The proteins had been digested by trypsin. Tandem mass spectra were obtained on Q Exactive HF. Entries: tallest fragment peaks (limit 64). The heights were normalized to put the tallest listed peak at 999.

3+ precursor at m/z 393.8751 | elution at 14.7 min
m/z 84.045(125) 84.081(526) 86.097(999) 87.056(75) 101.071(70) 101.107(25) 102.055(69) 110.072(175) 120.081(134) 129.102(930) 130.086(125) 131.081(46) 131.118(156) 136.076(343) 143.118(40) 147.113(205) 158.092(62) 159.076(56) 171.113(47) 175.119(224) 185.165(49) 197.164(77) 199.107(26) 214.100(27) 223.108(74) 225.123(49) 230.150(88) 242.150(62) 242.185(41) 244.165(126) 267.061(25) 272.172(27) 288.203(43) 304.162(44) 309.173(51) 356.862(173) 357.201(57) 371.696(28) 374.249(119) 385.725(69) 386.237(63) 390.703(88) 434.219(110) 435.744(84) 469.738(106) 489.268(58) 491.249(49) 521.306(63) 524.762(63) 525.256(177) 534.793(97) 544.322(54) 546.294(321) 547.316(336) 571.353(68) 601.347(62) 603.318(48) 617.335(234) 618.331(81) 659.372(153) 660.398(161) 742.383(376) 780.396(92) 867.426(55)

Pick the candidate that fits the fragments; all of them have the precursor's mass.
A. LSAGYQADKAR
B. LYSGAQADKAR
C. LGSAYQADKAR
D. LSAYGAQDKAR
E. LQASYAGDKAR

LQASYAGDKAR, candidate E.

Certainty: 99%
Fragment annotation:
- 84.045: imm(Q-17)
- 84.081: imm(K-17)
- 86.097: imm(L/I)
- 101.071: imm(Q)
- 101.107: imm(K)
- 136.076: imm(Y)
- 158.092: y1-17
- 175.119: y1
- 225.123: b2-17
- 242.150: b2
- 309.173: y6^2
- 374.249: y3
- 390.703: y7^2
- 434.219: y8^2
- 469.738: y9^2
- 489.268: y4
- 524.762: y10-18^2
- 525.256: y10-17^2
- 546.294: y5
- 617.335: y6
- 780.396: y7
- 867.426: y8